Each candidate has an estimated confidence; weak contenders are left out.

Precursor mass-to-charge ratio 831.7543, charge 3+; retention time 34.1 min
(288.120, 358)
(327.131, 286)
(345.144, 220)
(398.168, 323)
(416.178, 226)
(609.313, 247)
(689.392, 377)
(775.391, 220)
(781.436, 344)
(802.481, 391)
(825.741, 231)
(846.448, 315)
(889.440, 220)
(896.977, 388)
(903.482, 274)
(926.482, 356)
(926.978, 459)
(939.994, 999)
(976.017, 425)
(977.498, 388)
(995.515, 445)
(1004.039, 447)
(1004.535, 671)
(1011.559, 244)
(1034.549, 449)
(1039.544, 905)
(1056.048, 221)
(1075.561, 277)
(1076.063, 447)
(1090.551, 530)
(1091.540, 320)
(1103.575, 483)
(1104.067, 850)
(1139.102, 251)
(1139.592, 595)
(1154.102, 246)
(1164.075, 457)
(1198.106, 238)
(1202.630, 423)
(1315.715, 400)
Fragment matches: 689.39 y6, 802.48 y7 +I, 1202.63 y11, 1315.72 y12 +L, 781.44 y14(2+) +FV, 939.99 y17(2+) +STE, 1004.04 y18(2+) +Q, 1039.54 y19(2+) +A, 1103.58 y21(2+) +GA, 1139.10 y22(2+) +A, 288.12 b3 +SEA, 345.14 b4 +G, 416.18 b5 +A, 995.52 y18-NH3(2+), 327.13 b4-H2O, 398.17 b5-H2O, 825.74 precursor-H2O(3+), 1004.54 y18(2+) isotope, 1104.07 y21(2+) isotope
Suggested sequence: SEAGAAQSTEFVLDDAVITLGRDK - 90%
Share of listed intensity explained: 54%; Backbone bonds with an ion: 11 of 23; Precursor neutral mass: 2492.241 Da; Residues whose order the peaks leave open: S1-E2, S8-E10, F11-V12, D14-V17, T19-K24

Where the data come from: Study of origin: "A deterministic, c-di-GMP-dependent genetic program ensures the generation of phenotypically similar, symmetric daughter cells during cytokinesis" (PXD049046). Species sampled: Myxococcus xanthus. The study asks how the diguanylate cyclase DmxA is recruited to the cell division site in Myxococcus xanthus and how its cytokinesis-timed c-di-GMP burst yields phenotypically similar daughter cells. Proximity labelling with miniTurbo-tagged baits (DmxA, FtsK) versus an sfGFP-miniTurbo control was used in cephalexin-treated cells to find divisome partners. Sample conditions: material: cells; treatment: biotin 100 µM and cephalexin 35 µg/ml; time: 4 h; medium: 1% CTT liquid medium; extract: streptavidin enrichment of biotinylated proteins, on-bead tryptic digest. Digest: trypsin. The mass spectrometer used was Orbitrap Exploris 480, with HCD as the fragmentation method.